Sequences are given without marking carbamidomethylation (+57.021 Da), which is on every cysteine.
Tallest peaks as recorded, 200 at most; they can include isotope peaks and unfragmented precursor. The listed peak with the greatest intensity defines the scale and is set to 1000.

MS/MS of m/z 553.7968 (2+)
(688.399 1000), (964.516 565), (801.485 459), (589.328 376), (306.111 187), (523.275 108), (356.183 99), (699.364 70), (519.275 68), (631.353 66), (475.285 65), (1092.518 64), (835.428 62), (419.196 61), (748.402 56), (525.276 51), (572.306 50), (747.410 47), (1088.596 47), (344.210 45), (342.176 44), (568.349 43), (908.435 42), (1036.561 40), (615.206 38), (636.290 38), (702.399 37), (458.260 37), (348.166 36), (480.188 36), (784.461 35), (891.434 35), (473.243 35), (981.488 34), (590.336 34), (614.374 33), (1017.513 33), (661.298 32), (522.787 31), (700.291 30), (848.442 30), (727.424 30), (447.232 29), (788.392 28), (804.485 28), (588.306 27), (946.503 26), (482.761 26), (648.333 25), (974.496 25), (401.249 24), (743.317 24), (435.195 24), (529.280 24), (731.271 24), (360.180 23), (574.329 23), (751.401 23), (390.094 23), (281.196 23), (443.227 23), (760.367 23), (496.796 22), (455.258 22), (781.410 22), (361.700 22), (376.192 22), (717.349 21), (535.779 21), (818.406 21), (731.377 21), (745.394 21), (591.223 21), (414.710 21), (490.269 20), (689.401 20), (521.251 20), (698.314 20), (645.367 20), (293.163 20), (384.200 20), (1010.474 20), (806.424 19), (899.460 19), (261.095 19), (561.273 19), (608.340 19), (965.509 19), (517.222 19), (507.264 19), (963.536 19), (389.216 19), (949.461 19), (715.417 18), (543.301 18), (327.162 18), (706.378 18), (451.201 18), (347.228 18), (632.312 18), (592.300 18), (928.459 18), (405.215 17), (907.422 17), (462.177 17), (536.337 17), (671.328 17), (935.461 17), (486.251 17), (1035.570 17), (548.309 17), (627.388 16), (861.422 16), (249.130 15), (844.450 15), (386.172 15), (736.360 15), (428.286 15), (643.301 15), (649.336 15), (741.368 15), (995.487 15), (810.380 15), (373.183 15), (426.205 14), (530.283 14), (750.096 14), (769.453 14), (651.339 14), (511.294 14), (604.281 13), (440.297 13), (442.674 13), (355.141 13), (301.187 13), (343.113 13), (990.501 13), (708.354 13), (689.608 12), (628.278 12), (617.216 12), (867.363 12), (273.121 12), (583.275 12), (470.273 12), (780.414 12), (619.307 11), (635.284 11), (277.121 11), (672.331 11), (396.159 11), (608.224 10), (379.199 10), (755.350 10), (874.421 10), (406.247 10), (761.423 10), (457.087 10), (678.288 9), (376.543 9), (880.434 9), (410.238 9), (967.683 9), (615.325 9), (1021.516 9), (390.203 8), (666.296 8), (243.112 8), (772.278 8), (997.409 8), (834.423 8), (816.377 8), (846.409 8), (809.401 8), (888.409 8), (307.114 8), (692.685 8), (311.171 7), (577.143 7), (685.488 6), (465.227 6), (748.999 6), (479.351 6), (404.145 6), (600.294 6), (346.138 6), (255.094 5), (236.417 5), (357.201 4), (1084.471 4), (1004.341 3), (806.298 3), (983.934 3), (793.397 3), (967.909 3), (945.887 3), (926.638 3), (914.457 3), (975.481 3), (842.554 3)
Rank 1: AAM[Dioxidation]IVNQLSK - fairly confident, 90%
Monoisotopic mass: 1105.5801 Da | Precursor error: -1.0 ppm | Cleavages seen: 6 of 9 | From protein: Junction plakoglobin (Jup, Q02257) | Protein positions: 162-171 | Stretches of unproven order: L8-K10
Peaks accounted for: 347.228 is y3, 475.285 is y4, 589.328 is y5, 688.399 is y6, 801.485 is y7, 401.249 is y7^2, 964.516 is y8, 482.761 is y8^2, 306.111 is b3, 419.196 is b4, 632.312 is b6, 760.367 is b7, 458.260 is y4-NH3, 572.306 is y5-NH3, 784.461 is y7-NH3, 946.503 is y8-H2O, 277.121 is internal M[Dioxidation]I, 342.176 is internal VNQ, 376.192 is internal M[Dioxidation]IV, 443.227 is internal NQLS, 455.258 is internal IVNQ, 307.114 is b3 M+1, 590.336 is y5 M+1, 689.401 is y6 M+1

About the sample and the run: Sample organism: Mus musculus. Camk2a+ excitatory neurons in mice were labelled in vivo with a cell-type-specific BONCAT tool (mutant PheRS expressed under Camk2a-Cre), brain regions were dissected, and labelled nascent proteins were enriched and analysed by LC-MS. These runs compare cortex from a BONCAT transgenic mouse with a wild-type background control to identify labelled neuronal proteins. Brain tissue sonicated in urea/SDS lysis buffer, lipid and nucleic acid removal, pre-clearing, enrichment of azide-labelled proteins on DBCO agarose beads, digestion, desalting; nanoElute C18 25 cm, 32 min gradient, timsTOF Pro DDA-PASEF. Experimental condition: extract: BONCAT-labelled protein enrichment (DBCO beads). Protein cleavage by trypsin. Instrument | timsTOF Pro.